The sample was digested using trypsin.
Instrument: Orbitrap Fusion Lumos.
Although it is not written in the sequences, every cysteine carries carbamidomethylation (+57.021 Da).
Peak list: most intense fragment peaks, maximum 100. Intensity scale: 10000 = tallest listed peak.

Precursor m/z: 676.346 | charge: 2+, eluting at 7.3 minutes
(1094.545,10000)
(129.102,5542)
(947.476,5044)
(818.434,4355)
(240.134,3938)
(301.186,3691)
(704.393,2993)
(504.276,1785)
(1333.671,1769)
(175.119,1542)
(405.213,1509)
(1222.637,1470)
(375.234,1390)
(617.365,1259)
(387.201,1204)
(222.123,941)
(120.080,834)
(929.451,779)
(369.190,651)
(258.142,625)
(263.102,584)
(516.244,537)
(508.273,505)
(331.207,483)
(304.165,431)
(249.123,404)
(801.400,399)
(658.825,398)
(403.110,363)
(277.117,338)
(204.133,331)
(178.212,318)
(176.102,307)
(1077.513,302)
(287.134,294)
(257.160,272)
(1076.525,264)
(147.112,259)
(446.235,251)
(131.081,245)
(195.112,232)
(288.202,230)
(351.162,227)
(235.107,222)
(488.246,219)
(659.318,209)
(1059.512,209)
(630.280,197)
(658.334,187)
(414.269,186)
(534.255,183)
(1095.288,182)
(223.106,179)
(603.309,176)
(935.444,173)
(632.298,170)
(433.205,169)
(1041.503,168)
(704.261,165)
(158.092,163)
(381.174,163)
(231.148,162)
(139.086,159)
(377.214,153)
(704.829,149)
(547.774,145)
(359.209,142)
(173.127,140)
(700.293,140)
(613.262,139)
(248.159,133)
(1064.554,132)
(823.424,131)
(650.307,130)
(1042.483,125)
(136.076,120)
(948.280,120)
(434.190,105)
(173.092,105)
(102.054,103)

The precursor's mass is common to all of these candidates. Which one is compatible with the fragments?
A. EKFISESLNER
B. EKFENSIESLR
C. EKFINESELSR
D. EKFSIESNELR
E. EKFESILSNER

Final answer: B, EKFENSIESLR. In terms of matched b and y ions, the counts are 8 for A, 14 for B, 9 for C, 9 for D and 10 for E.

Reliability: 99%
Assigned peaks: 102.054 [a1], 120.080 [immonium F], 158.092 [y1-NH3], 175.119 [y1], 240.134 [b2-H2O], 249.123 [internal FE-CO], 258.142 [b2], 277.117 [internal FE], 288.202 [y2], 375.234 [y3], 377.214 [a3], 387.201 [b3-H2O], 405.213 [b3], 504.276 [y4], 516.244 [b4-H2O], 534.255 [b4], 547.774 [y9^2], 603.309 [y10-NH3^2], 617.365 [y5], 704.393 [y6], 801.400 [y7-NH3], 818.434 [y7], 947.476 [y8], 1076.525 [y9-H2O], 1077.513 [y9-NH3], 1094.545 [y9], 1222.637 [y10]